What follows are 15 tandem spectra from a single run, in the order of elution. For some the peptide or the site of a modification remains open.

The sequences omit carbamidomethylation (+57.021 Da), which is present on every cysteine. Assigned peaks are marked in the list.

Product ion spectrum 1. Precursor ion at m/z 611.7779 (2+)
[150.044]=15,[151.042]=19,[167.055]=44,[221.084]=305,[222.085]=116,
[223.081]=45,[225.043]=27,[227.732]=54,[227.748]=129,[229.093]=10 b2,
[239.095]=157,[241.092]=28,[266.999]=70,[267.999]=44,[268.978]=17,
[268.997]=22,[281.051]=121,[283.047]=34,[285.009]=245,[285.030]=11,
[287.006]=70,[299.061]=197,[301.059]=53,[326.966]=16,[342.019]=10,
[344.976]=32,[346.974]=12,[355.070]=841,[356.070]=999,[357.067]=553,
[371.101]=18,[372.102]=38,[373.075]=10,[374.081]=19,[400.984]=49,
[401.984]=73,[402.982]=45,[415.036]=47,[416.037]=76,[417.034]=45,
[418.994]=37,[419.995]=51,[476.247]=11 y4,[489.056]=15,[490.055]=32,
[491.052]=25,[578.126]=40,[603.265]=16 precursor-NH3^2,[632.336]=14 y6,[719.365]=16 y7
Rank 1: NNM(ox)QSGVNNTK [good]

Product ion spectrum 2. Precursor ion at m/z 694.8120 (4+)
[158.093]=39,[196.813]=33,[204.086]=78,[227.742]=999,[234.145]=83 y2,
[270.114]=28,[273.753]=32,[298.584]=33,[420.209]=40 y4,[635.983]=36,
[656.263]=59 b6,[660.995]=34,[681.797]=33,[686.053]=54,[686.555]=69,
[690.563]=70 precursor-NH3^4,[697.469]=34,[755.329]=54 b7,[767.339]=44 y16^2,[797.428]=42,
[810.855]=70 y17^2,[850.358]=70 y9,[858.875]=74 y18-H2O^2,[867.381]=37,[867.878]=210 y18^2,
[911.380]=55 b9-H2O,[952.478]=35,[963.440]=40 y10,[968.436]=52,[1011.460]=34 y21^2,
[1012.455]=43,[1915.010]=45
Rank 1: QHSSESVSSINSATSHSSIGSGNDADSK [good]

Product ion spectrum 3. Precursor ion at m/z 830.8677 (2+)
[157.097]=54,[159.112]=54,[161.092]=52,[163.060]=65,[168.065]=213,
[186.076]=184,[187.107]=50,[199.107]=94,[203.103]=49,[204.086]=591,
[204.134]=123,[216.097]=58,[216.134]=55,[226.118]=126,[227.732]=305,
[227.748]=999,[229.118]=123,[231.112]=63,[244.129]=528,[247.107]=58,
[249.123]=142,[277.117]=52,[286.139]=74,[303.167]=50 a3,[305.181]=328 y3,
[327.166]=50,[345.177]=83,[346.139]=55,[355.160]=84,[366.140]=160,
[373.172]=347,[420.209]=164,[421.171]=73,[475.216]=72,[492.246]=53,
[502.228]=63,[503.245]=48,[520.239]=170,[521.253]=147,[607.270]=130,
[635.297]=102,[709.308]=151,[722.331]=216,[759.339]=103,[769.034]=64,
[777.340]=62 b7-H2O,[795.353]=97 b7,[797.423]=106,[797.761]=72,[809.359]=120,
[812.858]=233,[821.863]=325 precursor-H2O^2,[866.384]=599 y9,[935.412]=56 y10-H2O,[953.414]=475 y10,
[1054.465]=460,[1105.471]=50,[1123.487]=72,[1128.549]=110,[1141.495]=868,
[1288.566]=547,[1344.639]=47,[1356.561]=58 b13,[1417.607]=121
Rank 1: TQTVYDSDSQSGSSAK [tentative]

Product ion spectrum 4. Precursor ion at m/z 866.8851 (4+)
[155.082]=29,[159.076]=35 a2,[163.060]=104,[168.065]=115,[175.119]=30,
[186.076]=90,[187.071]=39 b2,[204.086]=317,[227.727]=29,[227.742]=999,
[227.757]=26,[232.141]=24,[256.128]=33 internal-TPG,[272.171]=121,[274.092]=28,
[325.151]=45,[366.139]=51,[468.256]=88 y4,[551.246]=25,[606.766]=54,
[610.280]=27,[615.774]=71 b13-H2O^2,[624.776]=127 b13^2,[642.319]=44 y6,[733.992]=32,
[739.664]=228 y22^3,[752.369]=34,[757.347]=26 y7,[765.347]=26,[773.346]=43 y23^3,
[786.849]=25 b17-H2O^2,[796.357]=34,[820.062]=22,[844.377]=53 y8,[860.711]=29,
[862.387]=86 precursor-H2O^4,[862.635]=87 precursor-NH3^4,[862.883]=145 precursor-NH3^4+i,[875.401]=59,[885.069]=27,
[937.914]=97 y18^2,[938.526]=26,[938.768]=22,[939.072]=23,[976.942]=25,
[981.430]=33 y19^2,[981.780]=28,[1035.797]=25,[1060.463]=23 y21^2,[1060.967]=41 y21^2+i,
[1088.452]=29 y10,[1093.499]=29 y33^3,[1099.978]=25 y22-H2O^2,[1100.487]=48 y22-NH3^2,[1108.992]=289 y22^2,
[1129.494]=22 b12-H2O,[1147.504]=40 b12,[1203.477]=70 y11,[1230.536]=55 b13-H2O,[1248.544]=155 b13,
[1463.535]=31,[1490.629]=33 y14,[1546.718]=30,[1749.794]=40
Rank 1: GEGSSSLHASSFTPGTSPTSVSSLDEDSDSSPSHK [good]

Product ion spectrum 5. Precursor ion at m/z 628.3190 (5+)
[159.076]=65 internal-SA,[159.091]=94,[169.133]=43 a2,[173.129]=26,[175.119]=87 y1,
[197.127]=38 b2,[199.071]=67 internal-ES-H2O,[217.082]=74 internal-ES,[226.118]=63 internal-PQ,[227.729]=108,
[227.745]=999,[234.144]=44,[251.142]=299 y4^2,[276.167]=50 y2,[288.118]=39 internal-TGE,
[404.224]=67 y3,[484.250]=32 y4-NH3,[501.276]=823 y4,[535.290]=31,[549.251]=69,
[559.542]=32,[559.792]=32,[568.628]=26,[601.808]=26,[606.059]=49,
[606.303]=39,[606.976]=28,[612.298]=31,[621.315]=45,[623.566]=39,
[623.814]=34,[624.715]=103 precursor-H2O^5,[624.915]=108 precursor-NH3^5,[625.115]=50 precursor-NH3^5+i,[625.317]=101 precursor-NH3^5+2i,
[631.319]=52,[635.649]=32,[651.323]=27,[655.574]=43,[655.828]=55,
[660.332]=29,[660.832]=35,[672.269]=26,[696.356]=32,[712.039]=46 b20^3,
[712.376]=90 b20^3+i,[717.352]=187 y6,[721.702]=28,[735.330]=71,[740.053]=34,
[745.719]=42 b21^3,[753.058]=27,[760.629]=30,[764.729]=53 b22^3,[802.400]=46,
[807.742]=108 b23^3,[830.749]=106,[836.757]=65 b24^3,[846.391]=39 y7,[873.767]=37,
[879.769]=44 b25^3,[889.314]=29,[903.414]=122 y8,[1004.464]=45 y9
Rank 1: VPADLRIISAHGCKVDNSSLTGESEPQTR [good]

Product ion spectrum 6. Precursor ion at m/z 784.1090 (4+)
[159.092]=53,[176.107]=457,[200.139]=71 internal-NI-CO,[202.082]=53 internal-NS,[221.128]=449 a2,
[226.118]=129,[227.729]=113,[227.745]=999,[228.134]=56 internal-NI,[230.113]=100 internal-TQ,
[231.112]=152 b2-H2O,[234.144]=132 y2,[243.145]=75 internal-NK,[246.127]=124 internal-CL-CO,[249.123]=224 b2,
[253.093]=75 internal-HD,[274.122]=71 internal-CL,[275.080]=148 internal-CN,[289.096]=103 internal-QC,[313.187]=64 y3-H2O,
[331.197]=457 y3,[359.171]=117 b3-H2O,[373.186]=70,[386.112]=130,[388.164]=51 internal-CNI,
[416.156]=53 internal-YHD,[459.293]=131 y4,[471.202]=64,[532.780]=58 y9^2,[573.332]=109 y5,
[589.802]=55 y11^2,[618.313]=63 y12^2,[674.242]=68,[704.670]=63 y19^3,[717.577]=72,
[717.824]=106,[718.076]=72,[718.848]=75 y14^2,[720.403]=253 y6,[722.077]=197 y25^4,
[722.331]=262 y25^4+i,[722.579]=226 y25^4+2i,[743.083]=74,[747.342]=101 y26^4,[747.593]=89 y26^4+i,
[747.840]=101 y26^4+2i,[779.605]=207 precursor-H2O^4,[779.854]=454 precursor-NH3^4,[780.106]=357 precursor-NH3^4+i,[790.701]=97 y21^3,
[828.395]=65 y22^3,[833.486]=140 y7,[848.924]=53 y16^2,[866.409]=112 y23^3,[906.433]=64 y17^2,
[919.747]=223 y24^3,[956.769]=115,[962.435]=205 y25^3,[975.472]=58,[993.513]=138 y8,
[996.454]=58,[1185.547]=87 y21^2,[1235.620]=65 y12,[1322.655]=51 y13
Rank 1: FTQCNIEEYHDFLNSGGGACLFNKPSK [firm]

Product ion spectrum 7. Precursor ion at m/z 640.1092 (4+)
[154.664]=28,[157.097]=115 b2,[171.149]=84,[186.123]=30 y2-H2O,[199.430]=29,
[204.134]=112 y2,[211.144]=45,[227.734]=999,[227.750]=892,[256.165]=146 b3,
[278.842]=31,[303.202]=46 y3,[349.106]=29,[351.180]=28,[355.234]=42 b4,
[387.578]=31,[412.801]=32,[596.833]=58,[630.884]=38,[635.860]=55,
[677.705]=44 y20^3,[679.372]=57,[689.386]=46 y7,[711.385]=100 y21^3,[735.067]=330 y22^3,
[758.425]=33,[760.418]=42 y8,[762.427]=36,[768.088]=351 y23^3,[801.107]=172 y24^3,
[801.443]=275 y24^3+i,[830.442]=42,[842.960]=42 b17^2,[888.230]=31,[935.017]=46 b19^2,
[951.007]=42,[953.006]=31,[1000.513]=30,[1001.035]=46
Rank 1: GVVVATGDRTVMGRIATLASGLEVGK [good]

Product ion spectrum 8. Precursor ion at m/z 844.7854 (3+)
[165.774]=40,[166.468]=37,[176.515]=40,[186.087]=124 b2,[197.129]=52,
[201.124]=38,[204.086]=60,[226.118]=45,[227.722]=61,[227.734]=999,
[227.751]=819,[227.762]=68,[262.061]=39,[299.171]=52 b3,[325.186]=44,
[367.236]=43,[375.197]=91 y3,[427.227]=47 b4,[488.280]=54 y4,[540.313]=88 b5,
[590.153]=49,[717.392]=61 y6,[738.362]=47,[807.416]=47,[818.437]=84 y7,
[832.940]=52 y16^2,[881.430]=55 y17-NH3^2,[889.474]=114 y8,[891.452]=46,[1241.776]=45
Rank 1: GQIQITINGFSISNGLATTQINNK [good]

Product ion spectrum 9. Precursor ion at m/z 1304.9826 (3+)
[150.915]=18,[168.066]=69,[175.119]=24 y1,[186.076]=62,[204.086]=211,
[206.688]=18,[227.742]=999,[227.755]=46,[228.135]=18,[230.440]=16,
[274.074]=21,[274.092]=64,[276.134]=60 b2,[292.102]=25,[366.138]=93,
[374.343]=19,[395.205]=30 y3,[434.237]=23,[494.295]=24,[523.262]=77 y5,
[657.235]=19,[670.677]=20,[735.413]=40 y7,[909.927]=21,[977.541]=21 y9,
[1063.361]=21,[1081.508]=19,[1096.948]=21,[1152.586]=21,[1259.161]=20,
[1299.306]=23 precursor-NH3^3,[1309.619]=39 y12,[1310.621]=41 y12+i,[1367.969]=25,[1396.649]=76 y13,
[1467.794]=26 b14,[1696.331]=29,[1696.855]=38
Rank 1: FQLSEGPSKPSPLVVQFTSEGSTLSGCDIELVGAGYR [good]

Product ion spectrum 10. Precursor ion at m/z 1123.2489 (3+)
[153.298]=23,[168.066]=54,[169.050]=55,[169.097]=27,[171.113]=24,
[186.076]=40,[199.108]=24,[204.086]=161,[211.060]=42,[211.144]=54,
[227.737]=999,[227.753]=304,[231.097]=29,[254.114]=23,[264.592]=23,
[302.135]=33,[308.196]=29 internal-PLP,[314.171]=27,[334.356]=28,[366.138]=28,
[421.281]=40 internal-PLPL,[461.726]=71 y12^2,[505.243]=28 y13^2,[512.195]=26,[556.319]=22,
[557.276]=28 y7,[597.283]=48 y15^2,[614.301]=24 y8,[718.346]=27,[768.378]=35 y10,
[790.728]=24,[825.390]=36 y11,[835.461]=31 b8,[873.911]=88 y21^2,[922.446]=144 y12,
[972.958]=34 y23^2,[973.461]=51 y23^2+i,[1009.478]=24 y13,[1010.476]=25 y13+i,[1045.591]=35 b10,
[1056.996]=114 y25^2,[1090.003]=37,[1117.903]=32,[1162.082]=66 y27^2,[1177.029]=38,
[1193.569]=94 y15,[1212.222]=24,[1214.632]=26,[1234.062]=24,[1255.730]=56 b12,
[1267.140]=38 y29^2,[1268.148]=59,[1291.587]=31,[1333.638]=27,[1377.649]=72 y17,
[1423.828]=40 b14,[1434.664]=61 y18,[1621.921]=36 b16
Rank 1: SEPTPLPLPLPLPAPTPSQGPSPSSPGPGGPGGGGGR [good]

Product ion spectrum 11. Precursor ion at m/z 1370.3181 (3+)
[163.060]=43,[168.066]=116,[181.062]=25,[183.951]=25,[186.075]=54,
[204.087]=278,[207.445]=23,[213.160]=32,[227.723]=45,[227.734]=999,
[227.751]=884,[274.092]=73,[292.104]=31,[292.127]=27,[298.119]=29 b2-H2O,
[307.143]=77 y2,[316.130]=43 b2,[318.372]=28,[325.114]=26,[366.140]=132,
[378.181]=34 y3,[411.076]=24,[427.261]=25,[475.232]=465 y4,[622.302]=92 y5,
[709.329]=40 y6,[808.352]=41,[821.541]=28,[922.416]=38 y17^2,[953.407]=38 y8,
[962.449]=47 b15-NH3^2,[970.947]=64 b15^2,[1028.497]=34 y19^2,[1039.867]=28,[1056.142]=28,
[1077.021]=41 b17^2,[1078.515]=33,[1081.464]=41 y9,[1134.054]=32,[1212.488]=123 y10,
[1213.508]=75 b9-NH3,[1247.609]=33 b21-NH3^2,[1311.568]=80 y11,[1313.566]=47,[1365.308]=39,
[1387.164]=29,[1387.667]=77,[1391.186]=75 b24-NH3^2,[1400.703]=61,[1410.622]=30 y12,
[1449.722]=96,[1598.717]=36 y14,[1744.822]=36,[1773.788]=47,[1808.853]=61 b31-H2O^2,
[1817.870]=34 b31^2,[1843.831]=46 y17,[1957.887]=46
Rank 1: EWYQQTHEQQQQLNVLVLASSSTVVMQDESFPACK [good]

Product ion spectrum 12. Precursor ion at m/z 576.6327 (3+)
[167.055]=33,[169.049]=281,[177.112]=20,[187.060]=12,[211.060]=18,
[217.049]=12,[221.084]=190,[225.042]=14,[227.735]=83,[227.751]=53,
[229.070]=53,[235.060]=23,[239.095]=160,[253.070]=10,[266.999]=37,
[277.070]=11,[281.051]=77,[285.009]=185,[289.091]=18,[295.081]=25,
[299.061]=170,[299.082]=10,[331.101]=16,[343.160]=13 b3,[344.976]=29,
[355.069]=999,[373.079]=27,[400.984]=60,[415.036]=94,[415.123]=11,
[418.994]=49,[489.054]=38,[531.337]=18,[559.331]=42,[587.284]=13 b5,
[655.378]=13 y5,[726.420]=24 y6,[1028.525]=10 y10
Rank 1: VNEMIIGGGMAFTFLK [good]

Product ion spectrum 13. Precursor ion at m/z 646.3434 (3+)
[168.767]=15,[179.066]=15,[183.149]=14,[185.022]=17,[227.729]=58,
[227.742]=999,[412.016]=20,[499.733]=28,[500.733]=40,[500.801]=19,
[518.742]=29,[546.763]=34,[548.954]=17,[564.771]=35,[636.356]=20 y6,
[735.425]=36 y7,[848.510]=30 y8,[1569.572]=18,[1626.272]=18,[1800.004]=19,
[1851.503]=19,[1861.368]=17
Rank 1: EMATISEDVIIVTSSLTK [tentative]

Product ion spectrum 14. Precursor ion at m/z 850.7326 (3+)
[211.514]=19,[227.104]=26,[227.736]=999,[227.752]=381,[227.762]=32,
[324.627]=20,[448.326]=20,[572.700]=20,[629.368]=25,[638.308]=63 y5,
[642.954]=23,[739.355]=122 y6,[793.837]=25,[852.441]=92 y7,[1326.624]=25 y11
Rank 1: FPEELTQTFMSCNLITGMFQR [tentative]

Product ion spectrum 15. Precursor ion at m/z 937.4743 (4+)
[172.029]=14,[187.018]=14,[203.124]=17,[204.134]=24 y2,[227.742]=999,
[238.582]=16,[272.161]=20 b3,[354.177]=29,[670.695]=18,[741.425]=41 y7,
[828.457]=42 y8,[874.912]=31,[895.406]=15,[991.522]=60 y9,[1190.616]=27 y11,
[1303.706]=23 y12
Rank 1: ASLLVSNQNGNMYTSSVYGSLASVLAQYSPQQLAGK [tentative]

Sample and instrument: Tissue samples come in paired C and N pieces from nine donors (G2–G10), possibly cancer and adjacent normal tissue. Plasma and RB samples were processed in triplicate with additional pretreatment variants (SMSC, RPR). Peptides were generated by digestion with trypsin. How were the ions fragmented? By HCD.